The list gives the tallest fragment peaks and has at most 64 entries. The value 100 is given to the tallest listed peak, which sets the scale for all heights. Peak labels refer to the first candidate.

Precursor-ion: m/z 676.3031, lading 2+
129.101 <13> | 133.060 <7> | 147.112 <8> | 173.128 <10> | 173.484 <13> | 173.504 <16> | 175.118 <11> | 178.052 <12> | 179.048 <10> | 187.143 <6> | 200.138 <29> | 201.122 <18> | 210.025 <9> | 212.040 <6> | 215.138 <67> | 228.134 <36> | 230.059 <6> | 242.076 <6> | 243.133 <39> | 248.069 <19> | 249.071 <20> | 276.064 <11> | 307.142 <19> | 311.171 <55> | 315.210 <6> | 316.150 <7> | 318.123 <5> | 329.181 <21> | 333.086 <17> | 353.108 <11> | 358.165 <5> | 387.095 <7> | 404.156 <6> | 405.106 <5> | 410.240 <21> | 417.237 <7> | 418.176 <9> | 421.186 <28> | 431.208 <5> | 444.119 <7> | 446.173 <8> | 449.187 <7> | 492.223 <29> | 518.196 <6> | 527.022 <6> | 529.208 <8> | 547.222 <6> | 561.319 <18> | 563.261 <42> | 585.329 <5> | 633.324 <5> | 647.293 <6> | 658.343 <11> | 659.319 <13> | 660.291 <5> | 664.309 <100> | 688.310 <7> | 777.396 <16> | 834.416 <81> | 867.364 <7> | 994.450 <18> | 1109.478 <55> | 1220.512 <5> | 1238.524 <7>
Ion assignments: y1 at 147.11 | y2 at 307.14 | y3 at 421.19 | y4 at 492.22 | y5 at 563.26 | y6 at 664.31 | y7 at 777.40 | y8 at 834.42 | y9 at 994.45 | y10 at 1109.48 | y11 at 1238.52 | b2 at 243.13 | b3 at 358.17 | b4 at 518.20 | b6 at 688.31 | y1-H2O at 129.10 | y3-NH3 at 404.16 | y6-NH3 at 647.29 | y11-H2O at 1220.51 | a2 at 215.14 | int. N[Deamidated]C[Carbamidomethyl]-CO at 248.07 | int. N[Deamidated]C[Carbamidomethyl] at 276.06 | int. N[Deamidated]C[Carbamidomethyl]G at 333.09 | int. EN[Deamidated]C[Carbamidomethyl]-H2O at 387.10 | int. EN[Deamidated]C[Carbamidomethyl] at 405.11 | int. N[Deamidated]C[Carbamidomethyl]GI at 446.17
Peptide matches:
  LEN[Deamidated]C[Carbamidomethyl]GITAANC[Carbamidomethyl]K, 0.99
Modifications: deamidation on N3, carbamidomethylation on C4 and carbamidomethylation on C11; Precursor mass error: +0.6 ppm; Share of listed intensity explained: 57%; Protein: Ribonuclease inhibitor (Rnh1, Q91VI7); Position in protein: 201-212; Taxon: Mus musculus; Observed mass: 1350.592 Da; Order not shown by the fragments: none

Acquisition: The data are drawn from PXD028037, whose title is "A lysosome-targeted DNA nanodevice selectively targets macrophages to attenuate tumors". Organism(s): Mus musculus. Digestion of the proteins employed trypsin. MS/MS on Orbitrap Fusion Lumos, fragmentation by HCD.